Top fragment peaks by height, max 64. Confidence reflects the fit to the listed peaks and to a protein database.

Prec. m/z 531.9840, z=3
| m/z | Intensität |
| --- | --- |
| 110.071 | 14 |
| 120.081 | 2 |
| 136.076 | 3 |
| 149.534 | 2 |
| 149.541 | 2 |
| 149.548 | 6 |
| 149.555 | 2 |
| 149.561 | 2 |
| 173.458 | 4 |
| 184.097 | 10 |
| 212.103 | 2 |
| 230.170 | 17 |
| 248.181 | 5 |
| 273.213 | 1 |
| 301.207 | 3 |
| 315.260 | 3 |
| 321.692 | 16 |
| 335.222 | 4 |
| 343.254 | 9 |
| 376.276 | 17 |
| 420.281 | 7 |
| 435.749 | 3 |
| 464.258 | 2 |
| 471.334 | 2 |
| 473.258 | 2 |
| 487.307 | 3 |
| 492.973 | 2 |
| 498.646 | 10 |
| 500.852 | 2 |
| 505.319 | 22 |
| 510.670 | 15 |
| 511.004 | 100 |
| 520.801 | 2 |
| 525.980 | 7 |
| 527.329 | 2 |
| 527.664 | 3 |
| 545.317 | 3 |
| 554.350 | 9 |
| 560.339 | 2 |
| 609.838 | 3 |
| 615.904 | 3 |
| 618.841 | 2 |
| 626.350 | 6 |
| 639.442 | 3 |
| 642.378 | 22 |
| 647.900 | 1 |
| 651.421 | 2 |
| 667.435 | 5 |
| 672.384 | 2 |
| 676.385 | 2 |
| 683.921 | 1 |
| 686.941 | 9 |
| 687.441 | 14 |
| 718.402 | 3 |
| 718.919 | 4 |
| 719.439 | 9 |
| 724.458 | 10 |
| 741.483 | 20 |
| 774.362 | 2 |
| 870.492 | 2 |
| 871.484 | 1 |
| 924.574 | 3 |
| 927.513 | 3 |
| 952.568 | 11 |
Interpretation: [TMT6plex]-LPNLGK[Succinyl]HEK[TMT6plex]
Confidence in the match: high
Competing matches: none
Elemental formula: C66[13C]8H122N16[15N]2O20
Bond coverage: 7 of 8
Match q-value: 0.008
Protein match: Creatine kinase B-type (CKB, P12277)
Residues: 299-307
Organism: Homo sapiens
Measured neutral mass: 1592.930 Da
What each peak is: 505.32 y(2), 642.38 y(3), 230.17 tag ion, 376.28 y(1), 321.69 y(3)++, 110.07 imm H, 952.57 b(6), 724.46 b(5), 554.35 b(3), 343.25 b(1), 525.98 p-H2O+++, 626.35 y(8)++, 667.44 b(4), 924.57 a(6), 315.26 a(1), 609.84 b(8)++, 435.75 y(4)++, 545.32 b(7)++, 487.31 y(2)-H2O, 639.44 a(4), 927.51 y(5), 464.26 y(5)++, 870.49 y(4), 520.80 y(6)++

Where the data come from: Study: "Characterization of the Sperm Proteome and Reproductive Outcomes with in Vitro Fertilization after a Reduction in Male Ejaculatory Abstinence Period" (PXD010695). The sample was prepared from Homo sapiens. Recorded for this sample: material: sperm from semen; clinical group: normal. Digestion was done with trypsin. Instrument and fragmentation method: Orbitrap Fusion, HCD.